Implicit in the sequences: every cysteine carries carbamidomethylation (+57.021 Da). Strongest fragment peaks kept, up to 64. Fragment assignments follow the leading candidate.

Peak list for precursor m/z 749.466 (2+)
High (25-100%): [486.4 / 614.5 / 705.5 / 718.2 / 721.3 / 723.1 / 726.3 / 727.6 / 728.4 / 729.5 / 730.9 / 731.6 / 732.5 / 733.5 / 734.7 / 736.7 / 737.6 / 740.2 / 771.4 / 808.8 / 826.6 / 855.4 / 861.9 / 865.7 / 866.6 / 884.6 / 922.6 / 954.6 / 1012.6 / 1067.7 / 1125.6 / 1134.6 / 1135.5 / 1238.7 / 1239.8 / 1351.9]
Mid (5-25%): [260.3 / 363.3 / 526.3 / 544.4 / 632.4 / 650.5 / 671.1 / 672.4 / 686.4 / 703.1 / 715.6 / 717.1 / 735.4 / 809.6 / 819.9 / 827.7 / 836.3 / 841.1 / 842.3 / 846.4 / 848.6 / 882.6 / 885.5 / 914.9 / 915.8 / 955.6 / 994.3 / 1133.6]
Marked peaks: 260.3 -> y2, 486.4 -> y4, 526.3 -> b5-H2O, 544.4 -> b5, 614.5 -> y5, 672.4 -> b6, 727.6 -> y6, 740.2 -> prec-H2O++, 771.4 -> b7, 826.6 -> y7, 827.7 -> y7 13C, 884.6 -> b8, 885.5 -> b8 13C, 954.6 -> y8, 955.6 -> y8 13C, 1012.6 -> b9, 1067.7 -> y9, 1125.6 -> b10, 1238.7 -> b11, 1239.8 -> b11 13C, 1351.9 -> b12
ID: SETLLQVLQILLK
Confidence: almost certain, 99%
Runners-up: none in contention
Modifications: none
Formula: C69H124N16O20
Theoretical neutral mass: 1496.9178 Da
Share of listed intensity explained: 40%
Bonds covered: 9 of 12
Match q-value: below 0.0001
Precursor neutral mass: 1496.917 Da
Order not fixed by the main ion series: S1-L4

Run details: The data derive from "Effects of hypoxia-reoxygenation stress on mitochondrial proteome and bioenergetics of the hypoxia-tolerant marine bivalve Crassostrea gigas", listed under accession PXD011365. Material from Magallana gigas was analysed. Sample details: material: gill mitochondria; extract: phosphoprotein-enriched mitochondrial proteins. The proteins had been digested by trypsin. Low-resolution MS/MS; allow 0.5 m/z on fragment masses.